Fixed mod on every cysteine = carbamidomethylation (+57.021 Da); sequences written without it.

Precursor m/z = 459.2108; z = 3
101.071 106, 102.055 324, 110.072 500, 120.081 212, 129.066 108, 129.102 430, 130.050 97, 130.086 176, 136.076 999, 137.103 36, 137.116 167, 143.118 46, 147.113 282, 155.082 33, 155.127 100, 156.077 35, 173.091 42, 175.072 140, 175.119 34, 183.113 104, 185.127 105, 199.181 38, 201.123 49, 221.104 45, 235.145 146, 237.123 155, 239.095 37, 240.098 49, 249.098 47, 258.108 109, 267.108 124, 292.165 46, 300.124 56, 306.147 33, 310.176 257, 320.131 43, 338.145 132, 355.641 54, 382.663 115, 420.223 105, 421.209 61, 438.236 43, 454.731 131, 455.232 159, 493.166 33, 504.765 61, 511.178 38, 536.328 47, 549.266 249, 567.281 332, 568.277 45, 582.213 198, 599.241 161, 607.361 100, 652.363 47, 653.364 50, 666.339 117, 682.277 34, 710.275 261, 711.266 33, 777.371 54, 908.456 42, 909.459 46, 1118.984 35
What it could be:
- AQ[+0.9840]HEDQVEQYK (near certain, 99%)
PTMs: deamidation on Q2
Chemical formula: C58H86N16O23
Calculated mass: 1374.6052 Da
Error: +3.9 ppm
Backbone bonds with an ion: 7 of 10
Source protein: Prelamin-A/C (LMNA, P02545)
Organism: Homo sapiens
Order not fixed by the main ion series: A1-H3, E4-D5
Fragment assignments: immonium Y (136.076); immonium H (110.072); y1-H2O (129.102); y4 (567.281); immonium E (102.055); y1 (147.113); b6 (710.275); y2 (310.176); y4-H2O (549.266); b5 (582.213); y1-NH3 (130.086); b3 (338.145); internal Q[+0.9840]H (267.108); internal EQ (258.108); immonium Q (101.071); y3-H2O (420.223); y3-NH3 (421.209); b6 2+ (355.641); internal EQ-H2O (240.098); y2-H2O (292.165); y3 (438.236); a2 (173.091); internal Q[+0.9840]HED (511.178); a6 (682.277)

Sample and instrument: Organism of origin: Homo sapiens. Sample details: material: formalin-fixed paraffin-embedded tumor tissue; clinical group: diffuse large B-cell lymphoma; mixed: patient tumor and super-SILAC cell line standard; extract: tryptic peptides, strong anion exchange fractionation. The protease used was trypsin. Which fragmentation method? HCD.